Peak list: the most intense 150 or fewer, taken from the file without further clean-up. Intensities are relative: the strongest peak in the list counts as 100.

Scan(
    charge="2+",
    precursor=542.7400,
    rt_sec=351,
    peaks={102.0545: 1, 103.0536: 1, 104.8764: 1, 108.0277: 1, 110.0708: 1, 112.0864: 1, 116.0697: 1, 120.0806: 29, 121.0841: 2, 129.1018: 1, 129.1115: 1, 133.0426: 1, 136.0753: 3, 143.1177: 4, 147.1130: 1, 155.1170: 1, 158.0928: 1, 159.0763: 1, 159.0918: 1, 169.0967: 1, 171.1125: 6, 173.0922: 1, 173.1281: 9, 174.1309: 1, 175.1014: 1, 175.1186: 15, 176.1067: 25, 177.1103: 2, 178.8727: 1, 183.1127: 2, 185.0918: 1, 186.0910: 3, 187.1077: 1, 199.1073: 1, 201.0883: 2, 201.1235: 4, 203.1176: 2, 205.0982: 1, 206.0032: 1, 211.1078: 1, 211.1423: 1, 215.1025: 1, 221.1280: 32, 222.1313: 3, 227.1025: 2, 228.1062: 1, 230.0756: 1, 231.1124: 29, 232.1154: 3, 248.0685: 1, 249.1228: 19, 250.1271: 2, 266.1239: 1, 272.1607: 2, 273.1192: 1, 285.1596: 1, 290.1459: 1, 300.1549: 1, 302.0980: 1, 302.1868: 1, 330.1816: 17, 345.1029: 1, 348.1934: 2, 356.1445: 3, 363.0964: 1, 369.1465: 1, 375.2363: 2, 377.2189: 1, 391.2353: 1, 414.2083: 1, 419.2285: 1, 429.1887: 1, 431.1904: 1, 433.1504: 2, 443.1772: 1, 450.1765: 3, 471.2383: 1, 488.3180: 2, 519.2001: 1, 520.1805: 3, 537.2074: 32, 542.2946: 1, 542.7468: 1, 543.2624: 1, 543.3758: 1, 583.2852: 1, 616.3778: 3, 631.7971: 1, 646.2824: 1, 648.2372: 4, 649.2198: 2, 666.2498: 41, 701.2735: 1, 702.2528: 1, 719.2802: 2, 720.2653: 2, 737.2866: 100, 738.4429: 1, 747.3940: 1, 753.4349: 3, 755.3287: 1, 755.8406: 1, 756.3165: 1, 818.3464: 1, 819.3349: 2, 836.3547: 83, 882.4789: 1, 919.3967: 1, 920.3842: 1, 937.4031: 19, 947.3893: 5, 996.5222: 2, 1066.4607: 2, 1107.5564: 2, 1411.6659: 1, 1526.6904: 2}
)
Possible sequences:
  FTVAESC(+57.02)DR (prob. 0.99)
Precursor error: -0.1 ppm
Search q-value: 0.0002
Precursor neutral mass: 1083.465 Da
Assigned peaks: immonium E (102.0545) | immonium R-NH3 (112.0864) | immonium F (120.0806) | immonium F isotope (121.0841) | immonium C(cam) (133.0426) | internal-VA-CO (143.1177) | y1-NH3 (158.0928) | internal-VA (171.1125) | internal-AE-CO (173.0922) | internal-TV-CO (173.1281) | internal-TV-CO isotope (174.1309) | y1 (175.1186) | internal-TV-H2O (183.1127) | internal-AE (201.0883) | internal-TV (201.1235) | a2 (221.1280) | a2 isotope (222.1313) | b2-H2O (231.1124) | b2-H2O isotope (232.1154) | internal-SC(+57.02) (248.0685) | b2 (249.1228) | b2 isotope (250.1271) | internal-TVA (272.1607) | y2-NH3 (273.1192) | y2 (290.1459) | internal-VAE (300.1549) | b3-H2O (330.1816) | b3 (348.1934) | internal-SC(+57.02)D (363.0964) | y6²⁺ (369.1465) | a4 (391.2353) | b4 (419.2285) | y3-NH3 (433.1504) | y3 (450.1765) | y4-H2O (519.2001) | y4-NH3 (520.1805) | y4 (537.2074) | y5-H2O (648.2372) | y5-NH3 (649.2198) | y5 (666.2498) | y6-H2O (719.2802) | y6-NH3 (720.2653) | y6 (737.2866) | y7-H2O (818.3464) | y7-NH3 (819.3349) | y7 (836.3547) | y8-H2O (919.3967) | y8-NH3 (920.3842) | y8 (937.4031)

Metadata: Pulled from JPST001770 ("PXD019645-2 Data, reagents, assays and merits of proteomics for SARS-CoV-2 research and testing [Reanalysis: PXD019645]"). Enzymatic digestion was performed using trypsin. Instrument: Orbitrap Fusion Lumos.